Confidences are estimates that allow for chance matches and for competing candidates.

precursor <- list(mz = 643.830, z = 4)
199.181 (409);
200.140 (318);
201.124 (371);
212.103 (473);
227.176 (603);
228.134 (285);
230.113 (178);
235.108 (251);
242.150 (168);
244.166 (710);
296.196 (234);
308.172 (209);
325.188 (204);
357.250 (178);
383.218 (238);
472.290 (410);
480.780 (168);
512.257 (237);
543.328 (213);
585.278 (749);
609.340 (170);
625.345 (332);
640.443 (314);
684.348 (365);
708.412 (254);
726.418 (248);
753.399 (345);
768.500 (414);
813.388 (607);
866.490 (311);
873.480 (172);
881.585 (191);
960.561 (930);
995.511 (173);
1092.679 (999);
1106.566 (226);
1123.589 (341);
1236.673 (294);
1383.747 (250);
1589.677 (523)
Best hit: [+57.0215]-HLNYVEFTQFLQELQLEHAR, 45% or H[+57.0215]LNYVEFTQFLQELQLEHAR, 25%
These differ only in where the modification sits.
Ion assignments, assuming the first:
199.181 (409) <unknown>;
200.140 (318) <unknown>;
201.124 (371) <unknown>;
212.103 (473) <unknown>;
227.176 (603) <unknown>;
228.134 (285) <unknown>;
230.113 (178) <unknown>;
235.108 (251) <unknown>;
242.150 (168) <unknown>;
244.166 (710) <unknown>;
296.196 (234) <unknown>;
308.172 (209) <b2>;
325.188 (204) <unknown>;
357.250 (178) <unknown>;
383.218 (238) <y3>;
472.290 (410) <unknown>;
480.780 (168) <unknown>;
512.257 (237) <y4>;
543.328 (213) <unknown>;
585.278 (749) <b4>;
609.340 (170) <unknown>;
625.345 (332) <y5>;
640.443 (314) <unknown>;
684.348 (365) <b5>;
708.412 (254) <unknown>;
726.418 (248) <unknown>;
753.399 (345) <y6>;
768.500 (414) <unknown>;
813.388 (607) <b6>;
866.490 (311) <y7>;
873.480 (172) <unknown>;
881.585 (191) <unknown>;
960.561 (930) <unknown>;
995.511 (173) <y8>;
1092.679 (999) <unknown>;
1106.566 (226) <y9-NH3>;
1123.589 (341) <y9>;
1236.673 (294) <y10>;
1383.747 (250) <y11>;
1589.677 (523) <unknown>

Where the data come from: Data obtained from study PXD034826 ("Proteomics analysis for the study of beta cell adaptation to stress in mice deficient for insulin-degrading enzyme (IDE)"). The material is from Mus musculus. Experimental condition: strain: NOD; material: pancreatic islets. For digestion, trypsin was used. The peptides were measured on timsTOF. Fragment m/z values are singly charged equivalents where a charge could be assigned, and as recorded otherwise.